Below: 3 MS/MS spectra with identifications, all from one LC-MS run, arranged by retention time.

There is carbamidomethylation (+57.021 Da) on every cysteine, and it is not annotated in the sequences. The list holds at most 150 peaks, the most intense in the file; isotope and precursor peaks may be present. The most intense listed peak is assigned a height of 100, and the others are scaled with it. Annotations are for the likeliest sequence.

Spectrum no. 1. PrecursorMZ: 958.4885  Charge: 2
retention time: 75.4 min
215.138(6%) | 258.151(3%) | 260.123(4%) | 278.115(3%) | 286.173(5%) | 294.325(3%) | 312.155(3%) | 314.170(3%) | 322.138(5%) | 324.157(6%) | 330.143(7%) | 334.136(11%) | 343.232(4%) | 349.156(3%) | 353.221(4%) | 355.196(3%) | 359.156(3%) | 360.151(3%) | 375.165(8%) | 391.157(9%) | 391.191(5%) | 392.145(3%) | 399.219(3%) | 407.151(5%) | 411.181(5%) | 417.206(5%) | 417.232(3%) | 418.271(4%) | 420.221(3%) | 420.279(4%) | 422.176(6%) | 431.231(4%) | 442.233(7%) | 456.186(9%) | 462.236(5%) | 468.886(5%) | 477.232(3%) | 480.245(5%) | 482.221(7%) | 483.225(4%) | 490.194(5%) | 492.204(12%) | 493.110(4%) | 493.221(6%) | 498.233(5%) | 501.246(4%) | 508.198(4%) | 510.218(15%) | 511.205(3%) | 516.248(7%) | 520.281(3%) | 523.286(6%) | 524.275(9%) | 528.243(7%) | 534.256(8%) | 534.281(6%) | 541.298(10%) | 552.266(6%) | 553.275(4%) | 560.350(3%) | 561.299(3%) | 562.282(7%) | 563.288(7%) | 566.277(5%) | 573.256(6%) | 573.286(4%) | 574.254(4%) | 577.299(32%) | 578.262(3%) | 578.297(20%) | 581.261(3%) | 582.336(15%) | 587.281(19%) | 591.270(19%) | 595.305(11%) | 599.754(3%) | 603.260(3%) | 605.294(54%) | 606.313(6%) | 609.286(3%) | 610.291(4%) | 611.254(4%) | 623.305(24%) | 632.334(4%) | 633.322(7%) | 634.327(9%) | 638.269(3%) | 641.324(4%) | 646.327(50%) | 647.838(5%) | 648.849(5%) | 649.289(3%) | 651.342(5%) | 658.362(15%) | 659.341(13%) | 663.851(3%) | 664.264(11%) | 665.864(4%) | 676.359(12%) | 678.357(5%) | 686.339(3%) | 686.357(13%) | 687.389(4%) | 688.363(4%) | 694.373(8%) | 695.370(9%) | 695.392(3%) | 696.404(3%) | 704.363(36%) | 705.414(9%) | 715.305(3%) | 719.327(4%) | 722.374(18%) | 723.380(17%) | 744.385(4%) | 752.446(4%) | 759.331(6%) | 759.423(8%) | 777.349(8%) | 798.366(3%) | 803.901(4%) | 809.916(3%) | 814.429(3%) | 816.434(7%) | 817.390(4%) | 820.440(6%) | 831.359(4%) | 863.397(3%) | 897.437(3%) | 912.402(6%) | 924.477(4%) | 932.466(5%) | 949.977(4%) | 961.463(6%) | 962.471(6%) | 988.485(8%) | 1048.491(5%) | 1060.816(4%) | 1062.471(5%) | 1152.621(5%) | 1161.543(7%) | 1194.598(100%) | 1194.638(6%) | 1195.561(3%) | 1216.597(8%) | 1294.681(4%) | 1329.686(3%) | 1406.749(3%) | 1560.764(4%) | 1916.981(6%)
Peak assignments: 418.271 [y4], 705.414 [y7], 820.440 [y8], 1194.598 [y11], 1406.749 [y13], 322.138 [b3], 510.218 [b5], 623.305 [b6], 722.374 [b7], 695.370 [y13-NH3^2], 391.157 [b4-H2O], 492.204 [b5-H2O], 605.294 [b6-H2O], 704.363 [b7-H2O], 482.221 [a5], 595.305 [a6], 694.373 [a7], 949.977 [p-NH3^2], 375.165 [internal-PYN], 490.194 [internal-PYND], 483.225 [a5+i], 723.380 [b7+i]
Best hit: ASYSTLVPYNDSSIALSK
Assignment confidence: 90%

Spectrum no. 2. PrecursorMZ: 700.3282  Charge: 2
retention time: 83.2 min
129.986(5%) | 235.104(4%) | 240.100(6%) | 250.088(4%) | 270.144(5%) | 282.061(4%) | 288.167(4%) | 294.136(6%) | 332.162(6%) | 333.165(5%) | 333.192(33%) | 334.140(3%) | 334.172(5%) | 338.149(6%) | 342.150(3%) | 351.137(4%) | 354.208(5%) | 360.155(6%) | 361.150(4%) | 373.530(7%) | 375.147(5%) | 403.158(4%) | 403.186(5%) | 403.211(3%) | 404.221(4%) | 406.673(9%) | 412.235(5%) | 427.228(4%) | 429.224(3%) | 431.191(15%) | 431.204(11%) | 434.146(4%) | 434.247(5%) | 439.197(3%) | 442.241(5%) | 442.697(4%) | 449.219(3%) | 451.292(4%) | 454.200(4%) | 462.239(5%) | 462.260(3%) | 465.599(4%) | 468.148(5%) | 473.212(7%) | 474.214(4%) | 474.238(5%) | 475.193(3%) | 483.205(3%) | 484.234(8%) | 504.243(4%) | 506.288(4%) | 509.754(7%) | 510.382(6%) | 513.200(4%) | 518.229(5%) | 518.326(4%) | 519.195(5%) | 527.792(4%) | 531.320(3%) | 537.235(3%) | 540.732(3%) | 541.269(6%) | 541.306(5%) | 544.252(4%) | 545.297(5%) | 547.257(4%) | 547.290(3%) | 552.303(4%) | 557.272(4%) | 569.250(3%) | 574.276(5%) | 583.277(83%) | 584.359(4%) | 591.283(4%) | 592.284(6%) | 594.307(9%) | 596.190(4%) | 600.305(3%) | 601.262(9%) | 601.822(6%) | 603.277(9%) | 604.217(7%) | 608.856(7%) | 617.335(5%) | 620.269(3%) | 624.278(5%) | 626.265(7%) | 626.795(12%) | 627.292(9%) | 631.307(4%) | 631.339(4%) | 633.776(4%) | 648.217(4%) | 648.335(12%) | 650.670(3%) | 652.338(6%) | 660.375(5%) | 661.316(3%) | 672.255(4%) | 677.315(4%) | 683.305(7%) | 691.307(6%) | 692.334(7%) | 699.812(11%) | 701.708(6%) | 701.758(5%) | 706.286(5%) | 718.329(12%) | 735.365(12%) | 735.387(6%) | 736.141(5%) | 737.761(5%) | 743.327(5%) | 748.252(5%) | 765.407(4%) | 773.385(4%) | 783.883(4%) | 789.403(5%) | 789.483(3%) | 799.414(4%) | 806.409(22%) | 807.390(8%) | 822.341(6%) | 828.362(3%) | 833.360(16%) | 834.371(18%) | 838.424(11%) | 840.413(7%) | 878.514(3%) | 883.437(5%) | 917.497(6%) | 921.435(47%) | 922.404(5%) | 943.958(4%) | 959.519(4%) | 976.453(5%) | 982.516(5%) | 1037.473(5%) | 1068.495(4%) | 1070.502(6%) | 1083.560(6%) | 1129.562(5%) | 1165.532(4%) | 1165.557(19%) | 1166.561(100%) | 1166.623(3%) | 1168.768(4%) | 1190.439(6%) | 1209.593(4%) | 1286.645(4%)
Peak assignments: 333.192 [y2], 547.290 [y4], 648.335 [y5], 735.365 [y6], 806.409 [y7], 921.435 [y8], 1068.495 [y9], 1165.557 [y10], 583.277 [y10^2], 626.795 [y11^2], 235.104 [b2], 332.162 [b3], 431.191 [y3-NH3], 631.307 [y5-NH3], 718.329 [y6-NH3], 574.276 [y10-H2O^2], 334.140 [internal-FDA], 360.155 [internal-PFD], 627.292 [y11^2+i]
Best hit: FSPFDASTVDWK
Assignment confidence: 99%

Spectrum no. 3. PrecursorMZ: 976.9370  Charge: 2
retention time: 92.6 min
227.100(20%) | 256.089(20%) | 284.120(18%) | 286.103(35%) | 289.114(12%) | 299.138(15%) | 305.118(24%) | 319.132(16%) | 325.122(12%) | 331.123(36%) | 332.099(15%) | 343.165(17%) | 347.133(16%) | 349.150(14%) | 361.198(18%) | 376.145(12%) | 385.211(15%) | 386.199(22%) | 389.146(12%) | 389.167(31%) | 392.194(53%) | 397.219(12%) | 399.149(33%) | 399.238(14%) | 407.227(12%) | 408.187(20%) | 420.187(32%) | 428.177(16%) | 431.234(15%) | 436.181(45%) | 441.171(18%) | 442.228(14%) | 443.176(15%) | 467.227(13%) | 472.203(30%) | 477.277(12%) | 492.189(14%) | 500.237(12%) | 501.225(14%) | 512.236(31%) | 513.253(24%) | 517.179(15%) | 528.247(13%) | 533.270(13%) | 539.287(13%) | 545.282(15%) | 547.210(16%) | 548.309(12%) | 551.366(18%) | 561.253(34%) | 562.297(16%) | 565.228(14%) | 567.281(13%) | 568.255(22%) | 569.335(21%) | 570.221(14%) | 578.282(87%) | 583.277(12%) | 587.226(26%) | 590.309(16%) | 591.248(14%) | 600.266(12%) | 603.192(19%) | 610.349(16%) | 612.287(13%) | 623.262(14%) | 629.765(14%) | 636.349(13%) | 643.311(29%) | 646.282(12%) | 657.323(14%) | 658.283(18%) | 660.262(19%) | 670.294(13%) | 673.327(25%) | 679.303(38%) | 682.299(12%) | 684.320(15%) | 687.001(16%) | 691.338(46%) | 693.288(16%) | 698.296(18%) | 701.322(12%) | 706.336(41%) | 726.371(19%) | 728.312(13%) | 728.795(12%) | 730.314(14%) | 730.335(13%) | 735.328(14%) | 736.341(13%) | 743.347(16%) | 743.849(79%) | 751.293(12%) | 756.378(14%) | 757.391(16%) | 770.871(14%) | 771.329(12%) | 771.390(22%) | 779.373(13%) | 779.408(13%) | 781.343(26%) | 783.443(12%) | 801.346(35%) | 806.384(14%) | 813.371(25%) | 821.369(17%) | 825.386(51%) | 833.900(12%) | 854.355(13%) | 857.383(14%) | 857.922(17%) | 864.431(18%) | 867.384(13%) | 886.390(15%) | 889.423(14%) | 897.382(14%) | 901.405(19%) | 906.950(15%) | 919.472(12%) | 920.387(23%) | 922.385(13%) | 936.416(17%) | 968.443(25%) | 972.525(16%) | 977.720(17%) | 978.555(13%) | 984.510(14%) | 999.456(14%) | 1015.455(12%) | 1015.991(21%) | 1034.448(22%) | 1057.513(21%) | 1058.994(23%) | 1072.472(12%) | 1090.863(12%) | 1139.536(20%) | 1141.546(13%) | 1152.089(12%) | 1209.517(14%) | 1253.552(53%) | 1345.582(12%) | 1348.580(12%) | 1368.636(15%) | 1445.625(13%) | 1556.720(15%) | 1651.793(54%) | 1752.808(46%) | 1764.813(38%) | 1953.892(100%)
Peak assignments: 392.194 [y3], 578.282 [y4], 806.384 [y6], 1253.552 [y10], 825.386 [y14^2], 1764.813 [y15], 472.203 [b5], 587.226 [b6], 886.390 [b9], 561.253 [y4-NH3], 286.103 [b3-H2O], 682.299 [b7-H2O], 1015.455 [b10-H2O], 968.443 [p-NH3^2]
Best hit: STDPADLDAFNIDWMNK
Assignment confidence: 99%

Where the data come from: The specimen is from Schizosaccharomyces pombe 927. Sample details: material: mitochondria; extract: anti-cMyc immunoprecipitate. Protease for the digest: trypsin. MS instrument: timsTOF Pro.